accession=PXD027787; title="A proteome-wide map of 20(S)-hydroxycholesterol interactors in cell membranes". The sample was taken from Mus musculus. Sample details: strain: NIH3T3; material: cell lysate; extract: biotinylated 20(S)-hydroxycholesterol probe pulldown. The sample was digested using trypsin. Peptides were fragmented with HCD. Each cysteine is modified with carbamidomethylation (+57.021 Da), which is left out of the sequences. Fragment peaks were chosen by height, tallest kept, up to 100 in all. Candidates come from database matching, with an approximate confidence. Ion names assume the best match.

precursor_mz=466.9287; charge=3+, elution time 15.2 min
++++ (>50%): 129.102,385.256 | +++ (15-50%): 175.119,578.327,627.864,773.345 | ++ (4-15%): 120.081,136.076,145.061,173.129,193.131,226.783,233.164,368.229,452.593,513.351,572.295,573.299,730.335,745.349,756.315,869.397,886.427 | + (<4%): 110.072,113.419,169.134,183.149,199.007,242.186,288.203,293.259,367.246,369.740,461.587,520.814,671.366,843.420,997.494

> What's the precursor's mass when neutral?
The m/z less the proton mass (1.00728), all multiplied by 3, is 1397.764 Da.

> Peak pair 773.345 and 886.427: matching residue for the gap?
Gap of 113.082 observed, consistent with residue mass 113.084 for leucine or isoleucine (L/I).

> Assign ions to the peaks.
175.119 is y1 +R | 288.203 is y2 +I | 385.256 is y3 +P | 193.131 is y3++ | 513.351 is y4 +K | 520.814 is y8++ | 578.327 is y9++ +D | 627.864 is y10++ +V | 145.061 is b1 +(carb)-T | 773.345 is b6 | 886.427 is b7 +L | 367.246 is y3-H2O | 368.229 is y3-NH3 | 756.315 is b6-NH3 | 869.397 is b7-NH3 | 997.494 is b8-NH3 | 745.349 is a6 | 242.186 is internal-LK

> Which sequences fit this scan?
(carb)-TVDREELKPIR
ID confidence: 0.90

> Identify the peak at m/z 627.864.
The ion y10++ gives the peak at m/z 627.864; it corresponds to the last 10 residues (VDREELKPIR), charge 2+.

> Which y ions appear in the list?
y1, y2, y3, y4, y8, y9 and y10.

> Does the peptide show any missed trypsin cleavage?
1 skipped, after R4.

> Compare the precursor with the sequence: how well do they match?
The deviation from the calculated m/z of 466.9282 is +1.1 ppm.